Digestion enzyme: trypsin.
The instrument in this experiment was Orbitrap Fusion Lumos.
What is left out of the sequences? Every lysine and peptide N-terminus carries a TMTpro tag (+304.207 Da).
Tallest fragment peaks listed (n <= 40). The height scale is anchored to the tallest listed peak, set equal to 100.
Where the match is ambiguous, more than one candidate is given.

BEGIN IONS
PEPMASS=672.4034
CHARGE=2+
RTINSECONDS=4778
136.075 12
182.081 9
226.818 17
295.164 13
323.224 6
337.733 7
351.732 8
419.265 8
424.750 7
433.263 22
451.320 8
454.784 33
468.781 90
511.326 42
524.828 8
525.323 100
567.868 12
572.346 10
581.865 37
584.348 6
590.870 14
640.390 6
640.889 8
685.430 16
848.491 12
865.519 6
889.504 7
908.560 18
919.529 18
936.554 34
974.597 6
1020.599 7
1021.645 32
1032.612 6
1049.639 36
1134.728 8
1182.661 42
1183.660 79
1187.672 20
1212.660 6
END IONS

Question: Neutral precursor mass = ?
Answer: 1342.792 Da, the result of (m/z minus 1.00728) times 2.

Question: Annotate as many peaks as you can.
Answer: 136.075 = imm(Y) | 182.081 = y1 | 295.164 = y2 | 424.750 = b4-17^2+ | 433.263 = b4^2+ | 468.781 = b5^2+ | 525.323 = b6^2+ | 572.346 = b2-17 | 581.865 = b7^2+ | 685.430 = b3-17 | 848.491 = b4-17 | 865.519 = b4 | 908.560 = a5 | 919.529 = b5-17 | 936.554 = b5 | 1021.645 = a6 | 1032.612 = b6-17 | 1049.639 = b6

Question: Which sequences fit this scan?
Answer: RQLYALLY
Assignment confidence: 95%

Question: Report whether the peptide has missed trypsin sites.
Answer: Missed cleavage count: 1; located after R1.

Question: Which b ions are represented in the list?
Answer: b4, b5, b6 and b7.